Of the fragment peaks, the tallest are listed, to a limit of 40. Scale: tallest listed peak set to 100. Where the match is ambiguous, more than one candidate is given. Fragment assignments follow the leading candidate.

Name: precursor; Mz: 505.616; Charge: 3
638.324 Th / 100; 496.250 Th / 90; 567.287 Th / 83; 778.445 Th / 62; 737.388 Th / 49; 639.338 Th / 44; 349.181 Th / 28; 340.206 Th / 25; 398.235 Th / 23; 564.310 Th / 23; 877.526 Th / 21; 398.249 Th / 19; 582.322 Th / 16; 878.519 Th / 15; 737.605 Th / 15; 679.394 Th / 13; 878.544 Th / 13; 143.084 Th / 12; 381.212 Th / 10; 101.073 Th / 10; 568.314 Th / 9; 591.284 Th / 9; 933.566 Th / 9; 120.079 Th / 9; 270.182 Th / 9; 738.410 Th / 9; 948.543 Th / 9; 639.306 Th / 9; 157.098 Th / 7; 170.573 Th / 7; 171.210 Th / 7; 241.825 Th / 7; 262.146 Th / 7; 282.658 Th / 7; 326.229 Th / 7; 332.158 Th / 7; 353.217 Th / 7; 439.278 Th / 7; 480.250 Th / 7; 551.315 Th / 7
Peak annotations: 101.073 imm. Q | 120.079 imm. F | 143.084 AA internal | 157.098 b2 | 262.146 y2 | 270.182 b3 | 332.158 y3-17 | 349.181 y3 | 381.212 b4-17 | 398.235 b4 | 496.250 y4 | 551.315 PSPVVA internal | 564.310 b6-18 | 567.287 y5 | 582.322 b6 | 638.324 y6 | 639.338 y6+i | 679.394 b7 | 737.388 y7 | 778.445 b8 | 877.526 b9 | 878.519 b9+i | 878.544 b9+i | 948.543 b10
Assignment: VGIQPSPVVAAFSSR (near certain, 99%)
PTMs: none | Chemical formula: C68H111N19O20 | Theoretical neutral mass: 1513.8253 Da | Share of listed intensity explained: 81% | Bond coverage: 11 of 14 | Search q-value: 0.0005 | Source protein: Subtilisin-like protease SBT1.7 (VIT_07s0129g00490, F6HSV1) | Residues: 480-494 | Organism: Vitis vinifera | Measured neutral mass: 1513.826 Da | Residues whose order the peaks leave open: V1-G2, P5-S6, S14-R15

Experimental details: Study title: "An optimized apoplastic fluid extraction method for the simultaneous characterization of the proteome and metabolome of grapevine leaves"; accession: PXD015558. The material is from Vitis vinifera. The sample: material: leaf apoplastic fluid; extract: apoplastic proteins, methanol/ammonium acetate precipitated, in-gel trypsin digest. The enzyme used for digestion was trypsin. Spectrometer: TripleTOF 6600.